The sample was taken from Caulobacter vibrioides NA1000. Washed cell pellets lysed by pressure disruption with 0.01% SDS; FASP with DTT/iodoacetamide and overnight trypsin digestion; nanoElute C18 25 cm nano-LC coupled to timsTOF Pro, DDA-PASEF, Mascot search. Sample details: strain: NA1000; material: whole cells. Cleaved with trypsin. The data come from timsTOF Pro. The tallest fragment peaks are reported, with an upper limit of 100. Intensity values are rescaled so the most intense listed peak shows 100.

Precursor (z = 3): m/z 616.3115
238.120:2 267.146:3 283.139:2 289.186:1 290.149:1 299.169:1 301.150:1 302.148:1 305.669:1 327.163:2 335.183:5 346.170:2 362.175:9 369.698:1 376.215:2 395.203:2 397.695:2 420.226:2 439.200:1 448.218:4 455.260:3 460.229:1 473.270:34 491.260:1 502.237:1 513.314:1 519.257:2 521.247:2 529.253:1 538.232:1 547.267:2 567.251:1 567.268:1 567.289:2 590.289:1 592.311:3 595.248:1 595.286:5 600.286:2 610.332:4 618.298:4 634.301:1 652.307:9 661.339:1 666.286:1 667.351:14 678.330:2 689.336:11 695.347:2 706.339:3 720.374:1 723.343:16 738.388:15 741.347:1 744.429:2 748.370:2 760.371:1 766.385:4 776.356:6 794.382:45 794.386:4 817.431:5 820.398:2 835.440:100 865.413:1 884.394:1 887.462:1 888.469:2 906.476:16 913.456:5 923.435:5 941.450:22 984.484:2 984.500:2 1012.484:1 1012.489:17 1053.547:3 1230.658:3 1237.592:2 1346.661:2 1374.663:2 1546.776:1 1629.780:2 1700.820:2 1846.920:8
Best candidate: KGDFFGAAFAPAGHPSAAK 99%
Mods: none | Formula: C86H123N23O23 | Calculated monoisotopic mass: 1845.9162 Da | Protein match: Aminopeptidase (CCNA_02933, A0A0H3CBT6) | Protein positions: 553-571 | Protein's organism: Caulobacter vibrioides | Measured neutral mass: 1845.913 Da | Order taken from the database: K1-D3
Ions assigned:
- b_3-18, 283.14
- y_3, 289.19
- internal AAF, 290.15
- b_3, 301.15
- y_6^2+, 305.67
- internal PSAA, 327.16
- b_7^2+, 362.18
- y_8^2+, 369.70
- y_4, 376.22
- b_8^2+, 397.70
- a_4, 420.23
- b_4, 448.22
- y_5-18, 455.26
- internal PAGHP, 460.23
- y_5, 473.27
- a_5, 567.29
- b_5, 595.29
- y_6, 610.33
- b_6-18, 634.30
- b_6, 652.31
- y_7, 667.35
- a_7, 695.35
- y_8-18, 720.37
- b_7, 723.34
- y_8, 738.39
- a_8, 766.39
- b_8, 794.38
- y_9-18, 817.43
- y_9, 835.44
- y_10-18, 888.47
- y_10, 906.48
- a_9, 913.46
- b_9-18, 923.44
- b_9, 941.45
- b_10, 1012.49
- y_11, 1053.55
- b_13, 1237.59
- a_14, 1346.66
- b_14, 1374.66
- y_16, 1546.78
- b_17, 1629.78
- b_18, 1700.82
- p, 1846.92